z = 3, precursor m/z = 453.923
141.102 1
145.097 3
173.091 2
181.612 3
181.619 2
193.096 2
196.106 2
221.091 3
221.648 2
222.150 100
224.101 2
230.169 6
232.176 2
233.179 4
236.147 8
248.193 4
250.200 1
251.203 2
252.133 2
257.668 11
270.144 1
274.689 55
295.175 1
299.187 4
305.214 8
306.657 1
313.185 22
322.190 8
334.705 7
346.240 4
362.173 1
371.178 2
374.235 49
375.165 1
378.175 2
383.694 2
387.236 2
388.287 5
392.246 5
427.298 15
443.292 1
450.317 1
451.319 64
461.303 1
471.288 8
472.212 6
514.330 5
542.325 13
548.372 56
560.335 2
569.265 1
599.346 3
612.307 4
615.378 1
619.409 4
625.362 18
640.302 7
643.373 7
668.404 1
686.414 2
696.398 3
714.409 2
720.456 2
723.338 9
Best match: [+304.2071]-S[+79.9663]PATAPK[+304.2071] (highly likely, 90%)
Mods: a TMTpro tag on the N-terminus, phosphorylation on S1 and a TMTpro tag on K7 | Formula: C45[13C]14H101N10[15N]4O19P | Intensity explained: 44% | Bonds covered: 6 of 6 | Order not fixed by the main ion series: none
Peak assignments:
141.102 1 n/a
145.097 3 internal AT-CO
173.091 2 internal AT
181.612 3 n/a
181.619 2 n/a
193.096 2 n/a
196.106 2 n/a
221.091 3 n/a
221.648 2 n/a
222.150 100 n/a
224.101 2 n/a
230.169 6 n/a
232.176 2 n/a
233.179 4 n/a
236.147 8 n/a
248.193 4 n/a
250.200 1 n/a
251.203 2 n/a
252.133 2 internal PAT-H2O
257.668 11 n/a
270.144 1 internal PAT
274.689 55 y2++
295.175 1 n/a
299.187 4 n/a
305.214 8 tag ion
306.657 1 n/a
313.185 22 n/a
322.190 8 n/a
334.705 7 n/a
346.240 4 n/a
362.173 1 n/a
371.178 2 n/a
374.235 49 n/a
375.165 1 n/a
378.175 2 n/a
383.694 2 n/a
387.236 2 n/a
388.287 5 n/a
392.246 5 n/a
427.298 15 n/a
443.292 1 n/a
450.317 1 n/a
451.319 64 y1+
461.303 1 n/a
471.288 8 b2-H3PO4+
472.212 6 b1+
514.330 5 n/a
542.325 13 b3-H3PO4+
548.372 56 y2+
560.335 2 n/a
569.265 1 b2+
599.346 3 n/a
612.307 4 a3+
615.378 1 n/a
619.409 4 y3+
625.362 18 n/a
640.302 7 b3+
643.373 7 b4-H3PO4+
668.404 1 n/a
686.414 2 n/a
696.398 3 n/a
714.409 2 b5-H3PO4+
720.456 2 y4+
723.338 9 b4-H2O+

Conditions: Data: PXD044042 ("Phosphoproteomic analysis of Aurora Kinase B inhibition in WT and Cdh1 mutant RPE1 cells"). Sample organism: Homo sapiens. Digestion protease: trypsin. Note that the data were acquired on Orbitrap Eclipse with HCD fragmentation.